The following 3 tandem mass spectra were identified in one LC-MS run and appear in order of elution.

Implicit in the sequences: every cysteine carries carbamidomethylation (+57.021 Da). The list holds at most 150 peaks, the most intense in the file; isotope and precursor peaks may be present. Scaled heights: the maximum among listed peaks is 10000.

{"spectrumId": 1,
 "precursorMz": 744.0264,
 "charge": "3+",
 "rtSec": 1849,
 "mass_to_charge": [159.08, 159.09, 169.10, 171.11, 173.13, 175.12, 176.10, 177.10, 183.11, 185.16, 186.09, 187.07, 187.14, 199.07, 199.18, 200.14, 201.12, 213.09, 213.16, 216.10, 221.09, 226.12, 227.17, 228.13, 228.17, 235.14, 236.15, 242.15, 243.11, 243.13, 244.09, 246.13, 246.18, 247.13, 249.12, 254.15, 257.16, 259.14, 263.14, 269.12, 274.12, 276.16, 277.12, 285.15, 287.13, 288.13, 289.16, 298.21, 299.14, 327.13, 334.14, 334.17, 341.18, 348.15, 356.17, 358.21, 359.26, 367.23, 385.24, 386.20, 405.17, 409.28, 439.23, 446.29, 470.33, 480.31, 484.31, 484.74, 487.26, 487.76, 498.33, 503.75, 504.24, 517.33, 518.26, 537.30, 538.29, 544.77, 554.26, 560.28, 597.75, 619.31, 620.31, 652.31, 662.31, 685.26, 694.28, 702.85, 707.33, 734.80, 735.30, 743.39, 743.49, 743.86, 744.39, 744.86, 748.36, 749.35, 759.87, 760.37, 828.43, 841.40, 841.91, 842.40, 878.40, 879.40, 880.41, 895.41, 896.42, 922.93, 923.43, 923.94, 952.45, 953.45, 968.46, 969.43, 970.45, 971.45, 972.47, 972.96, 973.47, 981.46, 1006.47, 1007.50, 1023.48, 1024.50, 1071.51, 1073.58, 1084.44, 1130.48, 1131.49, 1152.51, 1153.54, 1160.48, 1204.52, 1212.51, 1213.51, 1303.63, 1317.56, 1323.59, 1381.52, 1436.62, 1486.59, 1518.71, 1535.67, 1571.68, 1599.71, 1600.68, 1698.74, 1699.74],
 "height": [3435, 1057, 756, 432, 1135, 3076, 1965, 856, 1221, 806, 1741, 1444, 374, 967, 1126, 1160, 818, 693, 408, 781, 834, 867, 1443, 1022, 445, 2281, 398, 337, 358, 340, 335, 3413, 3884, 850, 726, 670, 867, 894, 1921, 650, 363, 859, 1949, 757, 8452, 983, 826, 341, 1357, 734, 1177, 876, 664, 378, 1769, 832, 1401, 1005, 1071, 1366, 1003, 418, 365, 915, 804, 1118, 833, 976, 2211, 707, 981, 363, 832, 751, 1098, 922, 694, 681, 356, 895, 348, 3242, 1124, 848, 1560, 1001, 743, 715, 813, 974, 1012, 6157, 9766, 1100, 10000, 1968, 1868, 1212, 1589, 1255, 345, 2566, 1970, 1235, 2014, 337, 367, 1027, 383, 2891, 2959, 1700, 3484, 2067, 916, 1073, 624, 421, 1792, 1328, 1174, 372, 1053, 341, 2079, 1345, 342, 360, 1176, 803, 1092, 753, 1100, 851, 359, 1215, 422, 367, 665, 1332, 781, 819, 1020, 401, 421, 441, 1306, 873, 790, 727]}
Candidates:
* TGQVYYNTDDEREGGSVLVK	90%
Molecular formula: C95H148N26O36 | Share of listed intensity explained: 22% | Protein: Grainyhead-like protein 2 homolog (GRHL2, Q6ISB3) | Protein positions: 493-512 | Taxon: Homo sapiens
Marked peaks: 159.08 b2, 228.17 y2-H2O, 244.09 int EGG, 246.18 y2, 259.14 a3, 269.12 b3-H2O, 285.15 int GQV, 287.13 b3, 288.13 b3 13C, 358.21 a4, 359.26 y3, 386.20 b4, 537.30 y10^2, 554.26 int QVYY, 702.85 y13^2, 759.87 y14^2, 760.37 y14^2 13C, 841.40 y15^2, 841.91 y15^2 13C, 842.40 y15^2 13C2, 922.93 y16^2, 923.43 y16^2 13C, 972.47 y17^2, 1073.58 y10, 1303.63 y12

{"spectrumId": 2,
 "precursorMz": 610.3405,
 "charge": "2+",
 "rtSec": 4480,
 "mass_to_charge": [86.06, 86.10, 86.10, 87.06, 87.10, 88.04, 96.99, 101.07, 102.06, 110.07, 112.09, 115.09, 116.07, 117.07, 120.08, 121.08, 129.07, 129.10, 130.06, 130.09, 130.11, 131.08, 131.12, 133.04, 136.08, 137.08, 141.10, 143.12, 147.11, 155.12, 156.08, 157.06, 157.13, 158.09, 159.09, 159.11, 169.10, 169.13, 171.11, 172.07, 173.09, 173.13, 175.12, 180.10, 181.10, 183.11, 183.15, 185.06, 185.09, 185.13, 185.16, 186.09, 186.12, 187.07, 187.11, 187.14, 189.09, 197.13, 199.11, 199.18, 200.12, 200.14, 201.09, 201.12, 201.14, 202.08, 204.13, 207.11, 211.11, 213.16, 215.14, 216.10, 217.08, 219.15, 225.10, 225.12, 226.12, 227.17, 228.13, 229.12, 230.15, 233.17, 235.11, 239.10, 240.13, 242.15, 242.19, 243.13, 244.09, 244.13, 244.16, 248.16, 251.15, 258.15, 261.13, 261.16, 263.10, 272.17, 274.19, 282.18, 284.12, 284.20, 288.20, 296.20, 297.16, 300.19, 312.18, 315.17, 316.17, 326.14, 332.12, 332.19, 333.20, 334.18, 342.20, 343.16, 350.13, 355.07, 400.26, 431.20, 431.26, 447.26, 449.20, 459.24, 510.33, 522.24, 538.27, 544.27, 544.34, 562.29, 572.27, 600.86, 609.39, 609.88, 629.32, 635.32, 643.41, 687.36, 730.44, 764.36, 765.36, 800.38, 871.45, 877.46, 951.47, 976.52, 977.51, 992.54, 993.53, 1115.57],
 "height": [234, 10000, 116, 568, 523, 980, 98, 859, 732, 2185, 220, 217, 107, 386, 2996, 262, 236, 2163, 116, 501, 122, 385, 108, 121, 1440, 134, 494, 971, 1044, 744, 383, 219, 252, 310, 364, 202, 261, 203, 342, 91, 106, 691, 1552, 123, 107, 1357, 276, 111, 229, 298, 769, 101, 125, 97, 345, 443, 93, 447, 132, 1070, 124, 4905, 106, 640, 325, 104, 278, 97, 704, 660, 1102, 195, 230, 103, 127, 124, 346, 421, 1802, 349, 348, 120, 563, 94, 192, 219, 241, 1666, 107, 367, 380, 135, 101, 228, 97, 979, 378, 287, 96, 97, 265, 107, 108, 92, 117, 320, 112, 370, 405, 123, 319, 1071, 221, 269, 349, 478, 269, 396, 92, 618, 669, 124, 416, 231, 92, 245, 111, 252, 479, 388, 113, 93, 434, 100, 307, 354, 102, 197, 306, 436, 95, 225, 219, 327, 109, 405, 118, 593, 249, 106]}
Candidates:
* NLDFSVIVANK	99%
Molecular formula: C55H90N14O17 | Share of listed intensity explained: 55% | Protein: Desmoglein-2 (DSG2, Q14126) | Protein positions: 347-357 | Taxon: Homo sapiens
Marked peaks: 86.10 imm L/I, 87.06 a1, 87.10 imm L/I 13C, 88.04 imm D, 120.08 imm F, 121.08 imm F 13C, 129.10 y1-H2O, 130.09 y1-NH3, 130.11 y1-H2O 13C, 143.12 int VA-CO, 147.11 y1, 158.09 int AN-CO, 159.11 int SV-CO, 169.10 int SV-H2O, 171.11 int VA, 185.16 int VI-CO, 186.09 int AN, 187.11 int SV, 200.14 a2, 201.12 int LD-CO, 201.14 a2 13C, 207.11 int FS-CO, 211.11 b2-NH3, 213.16 int VI, 228.13 b2, 229.12 int LD, 235.11 int FS, 261.16 y2, 263.10 int DF, 282.18 int SVI-H2O, 284.20 int IVA, 300.19 int SVI, 315.17 a3, 316.17 int FSV-H2O, 326.14 b3-NH3, 332.12 int DFS-H2O, 332.19 y3, 333.20 y3 13C, 334.18 int FSV, 343.16 b3, 350.13 int DFS, 431.26 y4, 447.26 int FSVI, 449.20 int DFSV, 544.34 y5, 643.41 y6, 730.44 y7, 871.45 b8-NH3, 992.54 y9

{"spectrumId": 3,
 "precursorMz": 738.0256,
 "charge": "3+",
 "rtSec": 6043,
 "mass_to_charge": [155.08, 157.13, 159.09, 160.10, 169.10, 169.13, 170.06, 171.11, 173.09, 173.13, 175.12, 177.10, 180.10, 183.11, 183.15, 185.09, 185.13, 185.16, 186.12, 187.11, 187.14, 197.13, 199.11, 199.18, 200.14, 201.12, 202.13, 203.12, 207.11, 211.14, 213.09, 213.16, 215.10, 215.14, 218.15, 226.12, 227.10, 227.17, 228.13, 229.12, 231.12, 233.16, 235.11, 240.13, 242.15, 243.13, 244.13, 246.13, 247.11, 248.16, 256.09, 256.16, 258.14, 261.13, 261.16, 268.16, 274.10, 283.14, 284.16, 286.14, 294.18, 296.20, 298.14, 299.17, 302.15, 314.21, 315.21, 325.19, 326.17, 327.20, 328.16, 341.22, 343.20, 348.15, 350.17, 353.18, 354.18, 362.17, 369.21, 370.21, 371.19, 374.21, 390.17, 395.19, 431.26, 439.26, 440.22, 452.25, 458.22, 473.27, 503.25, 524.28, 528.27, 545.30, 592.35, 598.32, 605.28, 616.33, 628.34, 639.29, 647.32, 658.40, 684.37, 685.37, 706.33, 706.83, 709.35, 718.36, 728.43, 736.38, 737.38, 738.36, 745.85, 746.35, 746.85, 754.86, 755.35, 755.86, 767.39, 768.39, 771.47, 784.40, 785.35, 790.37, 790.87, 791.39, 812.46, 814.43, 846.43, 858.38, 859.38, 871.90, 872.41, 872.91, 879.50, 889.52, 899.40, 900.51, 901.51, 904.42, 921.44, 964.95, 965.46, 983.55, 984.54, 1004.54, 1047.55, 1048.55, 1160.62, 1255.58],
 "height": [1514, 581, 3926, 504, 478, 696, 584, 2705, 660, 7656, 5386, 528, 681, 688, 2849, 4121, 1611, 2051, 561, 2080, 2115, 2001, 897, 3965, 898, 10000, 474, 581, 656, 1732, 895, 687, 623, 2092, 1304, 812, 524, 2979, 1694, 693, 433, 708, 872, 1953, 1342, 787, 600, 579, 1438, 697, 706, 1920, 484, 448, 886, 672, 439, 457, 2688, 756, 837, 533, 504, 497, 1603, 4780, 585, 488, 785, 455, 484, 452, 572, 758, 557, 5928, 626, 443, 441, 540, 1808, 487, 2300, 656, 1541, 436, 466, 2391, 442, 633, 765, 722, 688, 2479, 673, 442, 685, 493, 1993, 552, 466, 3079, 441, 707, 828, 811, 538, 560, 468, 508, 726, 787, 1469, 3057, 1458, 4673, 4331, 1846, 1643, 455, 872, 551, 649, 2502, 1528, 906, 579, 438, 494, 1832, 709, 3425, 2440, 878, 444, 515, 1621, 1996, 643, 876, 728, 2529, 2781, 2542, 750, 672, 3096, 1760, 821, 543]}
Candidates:
* [Acetyl]-AAVSVYAPPVGGFSFDNCRR	99%
Molecular formula: C98H146N28O29S | Share of listed intensity explained: 29% | Protein: Proteasome subunit beta type-7 (PSMB7, Q99436) | Protein positions: 2-21 | Taxon: Homo sapiens
Marked peaks: 175.12 y1, 185.09 b2, 240.13 int AVS-H2O, 246.13 y3^2, 256.16 a3, 258.14 int AVS, 284.16 b3, 294.18 int PPV, 343.20 a4, 350.17 int SVY, 353.18 b4-H2O, 354.18 b4-H2O 13C, 371.19 b4, 452.25 b5-H2O, 706.33 y12^2, 706.83 y12^2 13C, 745.85 y13-H2O^2, 746.35 y13-NH3^2, 746.85 y13-NH3^2 13C, 754.86 y13^2, 790.37 y14^2, 790.87 y14^2 13C, 871.90 y15^2, 872.41 y15^2 13C, 872.91 y15^2 13C2, 921.44 y16^2, 964.95 y17^2, 965.46 y17^2 13C

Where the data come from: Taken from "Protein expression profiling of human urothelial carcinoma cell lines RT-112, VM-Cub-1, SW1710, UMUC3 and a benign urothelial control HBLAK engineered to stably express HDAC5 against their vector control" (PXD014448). The sample under study is from Homo sapiens. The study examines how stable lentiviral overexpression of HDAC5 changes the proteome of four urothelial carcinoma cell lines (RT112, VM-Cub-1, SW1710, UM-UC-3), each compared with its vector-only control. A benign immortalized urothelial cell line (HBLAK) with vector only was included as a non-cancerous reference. The sample: strain: RT-112; material: cultured cells; genotype: HDAC5 overexpression (lentiviral); health: urothelial carcinoma; medium: DMEM GlutaMAX with 10% fetal calf serum. The protease used was trypsin. Note that the data were acquired on Q Exactive with HCD fragmentation.